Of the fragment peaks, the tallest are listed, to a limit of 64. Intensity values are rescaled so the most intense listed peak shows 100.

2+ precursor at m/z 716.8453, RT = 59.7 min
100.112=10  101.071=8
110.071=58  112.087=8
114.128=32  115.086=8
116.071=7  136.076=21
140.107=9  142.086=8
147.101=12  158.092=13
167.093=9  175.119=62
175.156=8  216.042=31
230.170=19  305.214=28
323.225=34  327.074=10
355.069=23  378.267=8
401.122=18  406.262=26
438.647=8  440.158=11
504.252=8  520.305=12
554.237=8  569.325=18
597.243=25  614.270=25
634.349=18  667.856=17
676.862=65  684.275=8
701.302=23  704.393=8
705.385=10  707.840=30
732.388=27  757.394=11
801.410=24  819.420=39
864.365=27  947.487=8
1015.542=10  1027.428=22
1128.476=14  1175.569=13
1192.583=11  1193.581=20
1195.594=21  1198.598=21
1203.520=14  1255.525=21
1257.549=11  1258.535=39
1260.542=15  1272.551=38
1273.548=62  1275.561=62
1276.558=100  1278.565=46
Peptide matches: {"(tmtpro)-TYYSPVY(ph)R": "99%"}
Mods: a TMTpro tag on the N-terminus and phosphorylation on Y7 | Chemical formula: C58[13C]7H95N12[15N]2O20P | Calculated monoisotopic mass: 1431.6760 Da | Share of listed intensity explained: 37% | Bonds covered: 6 of 7 | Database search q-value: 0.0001 | Source protein: Plakophilin-4 (PKP4, Q99569) | Organism: Homo sapiens | Residues the ladder does not order: P5-V6
Peak annotations:
100.112=10 [?]  101.071=8 [?]
110.071=58 [?]  112.087=8 [immonium R-NH3]
114.128=32 [?]  115.086=8 [?]
116.071=7 [?]  136.076=21 [immonium Y]
140.107=9 [?]  142.086=8 [?]
147.101=12 [?]  158.092=13 [y1-NH3+]
167.093=9 [?]  175.119=62 [y1+]
175.156=8 [?]  216.042=31 [immonium Y(ph)]
230.170=19 [?]  305.214=28 [intact tag]
323.225=34 [?]  327.074=10 [?]
355.069=23 [?]  378.267=8 [a1+]
401.122=18 [y2-NH3+]  406.262=26 [b1+]
438.647=8 [?]  440.158=11 [internal PVY(ph)]
504.252=8 [?]  520.305=12 [?]
554.237=8 [?]  569.325=18 [b2+]
597.243=25 [y4-NH3+]  614.270=25 [y4+]
634.349=18 [?]  667.856=17 [parent-H3PO4++]
676.862=65 [?]  684.275=8 [y5-NH3+]
701.302=23 [y5+]  704.393=8 [a3+]
705.385=10 [?]  707.840=30 [parent-H2O++]
732.388=27 [b3+]  757.394=11 [?]
801.410=24 [b4-H2O+]  819.420=39 [b4+]
864.365=27 [y6+]  947.487=8 [?]
1015.542=10 [b6+]  1027.428=22 [y7+]
1128.476=14 [?]  1175.569=13 [?]
1192.583=11 [?]  1193.581=20 [?]
1195.594=21 [?]  1198.598=21 [?]
1203.520=14 [?]  1255.525=21 [?]
1257.549=11 [?]  1258.535=39 [?]
1260.542=15 [?]  1272.551=38 [?]
1273.548=62 [?]  1275.561=62 [?]
1276.558=100 [?]  1278.565=46 [?]

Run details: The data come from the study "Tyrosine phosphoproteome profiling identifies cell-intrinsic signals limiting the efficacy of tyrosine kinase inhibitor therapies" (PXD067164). Source species: Homo sapiens. Tyrosine phosphoproteome profiling of tyrosine kinase-driven non-small cell lung cancer cell lines that are tolerant or sensitive to genotype-matched kinase inhibitors (MET, ALK, EGFR), comparing basal and inhibitor-treated phosphotyrosine signaling. Each run is one TMTpro multiplex combining several cell lines and treatment conditions for one driver kinase. Conditions of this sample: material: cultured cancer cells; medium: RPMI-1640 with 10% FBS; extract: phosphotyrosine peptide immunoprecipitation then Fe-NTA enrichment. The proteins had been digested by trypsin. Tandem mass spectra were obtained on Orbitrap Exploris 480 by means of HCD fragmentation.